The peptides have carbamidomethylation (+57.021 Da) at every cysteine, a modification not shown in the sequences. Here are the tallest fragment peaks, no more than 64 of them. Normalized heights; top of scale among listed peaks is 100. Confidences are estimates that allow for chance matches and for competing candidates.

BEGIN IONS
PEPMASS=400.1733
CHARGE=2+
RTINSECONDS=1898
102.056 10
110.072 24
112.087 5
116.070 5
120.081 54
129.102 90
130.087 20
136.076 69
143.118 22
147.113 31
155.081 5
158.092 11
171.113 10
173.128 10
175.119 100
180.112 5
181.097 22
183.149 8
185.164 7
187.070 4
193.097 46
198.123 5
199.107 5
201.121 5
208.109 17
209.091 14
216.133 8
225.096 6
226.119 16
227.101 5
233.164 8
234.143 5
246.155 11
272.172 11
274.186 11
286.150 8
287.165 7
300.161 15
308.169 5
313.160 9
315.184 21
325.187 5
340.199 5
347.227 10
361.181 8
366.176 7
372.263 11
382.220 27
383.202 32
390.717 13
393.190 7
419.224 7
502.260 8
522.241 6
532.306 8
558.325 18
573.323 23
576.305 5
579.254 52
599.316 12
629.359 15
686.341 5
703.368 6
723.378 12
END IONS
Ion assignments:
m/z 175.119: y1
m/z 393.190: y3
m/z 522.241: y4
m/z 579.254: y5
m/z 158.092: y1-NH3
m/z 193.097: a2
m/z 102.056: imm E
m/z 112.087: imm R-NH3
m/z 136.076: imm Y
Hits: {"GYGEMSR": "strong"}
Modifications: none
Molecular formula: C32H50N10O12S
Calculated mass: 798.3330 Da
Bonds covered: 4 of 6
Protein: Mitochondrial import inner membrane translocase subunit Tim21 (Timm21, Q8CCM6)
Position in protein: 163-169
Measured neutral mass: 798.332 Da
Stretches of unproven order: G1-Y2, M5-S6

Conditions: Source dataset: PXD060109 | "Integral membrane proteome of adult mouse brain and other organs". Derived from Mus musculus. Protein digestion was performed with trypsin.